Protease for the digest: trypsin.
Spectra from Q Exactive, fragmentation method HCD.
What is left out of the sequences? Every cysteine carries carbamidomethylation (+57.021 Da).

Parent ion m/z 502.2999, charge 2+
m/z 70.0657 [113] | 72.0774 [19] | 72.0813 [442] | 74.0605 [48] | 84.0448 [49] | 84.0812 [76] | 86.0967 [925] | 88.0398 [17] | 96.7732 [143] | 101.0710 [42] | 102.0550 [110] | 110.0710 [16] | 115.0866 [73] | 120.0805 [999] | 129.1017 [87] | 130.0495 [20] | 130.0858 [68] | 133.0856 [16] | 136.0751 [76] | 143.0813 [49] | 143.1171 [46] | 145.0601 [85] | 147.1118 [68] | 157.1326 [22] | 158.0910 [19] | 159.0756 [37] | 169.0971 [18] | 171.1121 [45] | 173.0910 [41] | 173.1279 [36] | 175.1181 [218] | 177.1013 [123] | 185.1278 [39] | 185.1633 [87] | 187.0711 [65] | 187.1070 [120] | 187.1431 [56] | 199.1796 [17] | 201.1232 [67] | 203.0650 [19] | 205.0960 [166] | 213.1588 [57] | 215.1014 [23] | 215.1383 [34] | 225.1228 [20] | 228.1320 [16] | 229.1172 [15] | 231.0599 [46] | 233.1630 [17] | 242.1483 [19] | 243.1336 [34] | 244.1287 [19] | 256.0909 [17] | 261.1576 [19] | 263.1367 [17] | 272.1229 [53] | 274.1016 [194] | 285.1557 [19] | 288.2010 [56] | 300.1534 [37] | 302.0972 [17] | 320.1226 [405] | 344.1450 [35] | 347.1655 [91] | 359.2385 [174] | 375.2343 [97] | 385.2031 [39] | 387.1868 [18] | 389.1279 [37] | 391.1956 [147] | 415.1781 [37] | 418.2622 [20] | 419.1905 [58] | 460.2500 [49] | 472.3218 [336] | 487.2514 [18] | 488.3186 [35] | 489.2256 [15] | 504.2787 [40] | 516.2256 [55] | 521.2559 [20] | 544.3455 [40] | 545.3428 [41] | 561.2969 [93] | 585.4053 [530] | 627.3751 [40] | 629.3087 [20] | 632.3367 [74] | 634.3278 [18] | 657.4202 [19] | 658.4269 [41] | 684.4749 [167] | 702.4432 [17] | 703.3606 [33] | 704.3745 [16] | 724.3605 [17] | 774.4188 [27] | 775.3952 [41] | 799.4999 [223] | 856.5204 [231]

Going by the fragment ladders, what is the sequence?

The precursor is at m/z 502.2999, its charge is 2+, and its neutral mass is 1002.585 Da.

The y ions, taken from the C-terminus, build up from water plus a proton (19.018):
y1 175.1181: +156.1003 = R
y2 288.2010: +113.0829 = L/I
y3 359.2385: +71.0375 = A
y4 472.3218: +113.0833 = L/I
y5 585.4053: +113.0835 = L/I
y6 684.4749: +99.0696 = V
y7 799.4999: +115.0250 = D
y8 856.5204: +57.0205 = G
Subtracting the last y ion from MH+: 147.07 = F

b ladder, read from the N-terminal end, beginning with a proton (1.007):
b2 205.0960: +204.0887 = a gap that may be F + G (this step gives no order)
b3 320.1226: +115.0266 = D
b4 419.1905: +99.0679 = V

Match = FGDVLIAIR, mass (calc.) = 1002.586 Da. These steps cannot tell L from I.

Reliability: high, 99%
Peak identities:
  72.0813 imm. V
  86.0967 imm. L/I
  88.0398 imm. D
  120.0805 imm. F
  157.1326 internal IA-CO
  158.0910 y1-NH3
  175.1181 y1
  177.1013 a2
  185.1278 internal IA
  185.1633 internal VL-CO
  187.1070 internal DV-CO
  205.0960 b2
  213.1588 internal VL
  215.1014 internal DV
  272.1229 internal GDV
  288.2010 y2
  320.1226 b3
  359.2385 y3
  385.2031 internal GDVL
  391.1956 a4
  419.1905 b4
  472.3218 y4
  585.4053 y5
  684.4749 y6
  799.4999 y7
  856.5204 y8